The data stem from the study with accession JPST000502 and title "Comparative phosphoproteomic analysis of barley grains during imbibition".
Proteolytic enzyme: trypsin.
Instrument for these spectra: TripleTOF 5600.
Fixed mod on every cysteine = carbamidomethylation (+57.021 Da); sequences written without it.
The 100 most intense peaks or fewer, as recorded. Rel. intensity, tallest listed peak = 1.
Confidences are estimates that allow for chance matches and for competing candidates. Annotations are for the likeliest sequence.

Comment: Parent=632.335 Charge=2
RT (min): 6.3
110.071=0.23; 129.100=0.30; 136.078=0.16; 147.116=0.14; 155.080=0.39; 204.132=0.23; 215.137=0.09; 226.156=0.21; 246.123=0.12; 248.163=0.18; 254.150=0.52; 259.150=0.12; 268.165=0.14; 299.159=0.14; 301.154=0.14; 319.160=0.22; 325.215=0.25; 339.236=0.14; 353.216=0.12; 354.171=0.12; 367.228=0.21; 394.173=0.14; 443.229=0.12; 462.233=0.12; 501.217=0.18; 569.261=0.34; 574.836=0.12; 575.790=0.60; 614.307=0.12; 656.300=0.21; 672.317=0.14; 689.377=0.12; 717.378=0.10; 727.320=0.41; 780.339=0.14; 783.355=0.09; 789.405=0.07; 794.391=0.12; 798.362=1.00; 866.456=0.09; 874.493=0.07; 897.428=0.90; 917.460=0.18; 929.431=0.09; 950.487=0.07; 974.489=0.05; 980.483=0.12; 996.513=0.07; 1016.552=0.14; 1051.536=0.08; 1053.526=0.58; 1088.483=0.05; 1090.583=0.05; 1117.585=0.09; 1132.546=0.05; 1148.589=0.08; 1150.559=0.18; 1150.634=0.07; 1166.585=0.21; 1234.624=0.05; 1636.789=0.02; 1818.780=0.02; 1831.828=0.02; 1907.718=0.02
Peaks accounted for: 798.36: y_8 | 897.43: y_9 | 575.79: y_12^2 | 1053.53: y_11 | 254.15: int(PGV) | 727.32: y_7 | 155.08: int(PG) | 569.26: y_5 | 204.13: y_2 | 319.16: y_3 | 367.23: b_4 | 656.30: y_6 | 1150.56: y_12 | 136.08: Y immonium | 780.34: y_8-H2O | 147.12: y_1 | 268.17: b_3 | 301.15: y_3-H2O | 339.24: a_4 | 353.22: int(PGVV) | 996.51: y_10 | 1132.55: y_12-H2O
Potential peptides: {"IPGVVAASSYDGK": "confident, 99%"}
Modifications: none
Share of listed intensity explained: 59%
Bond coverage: 11 of 12
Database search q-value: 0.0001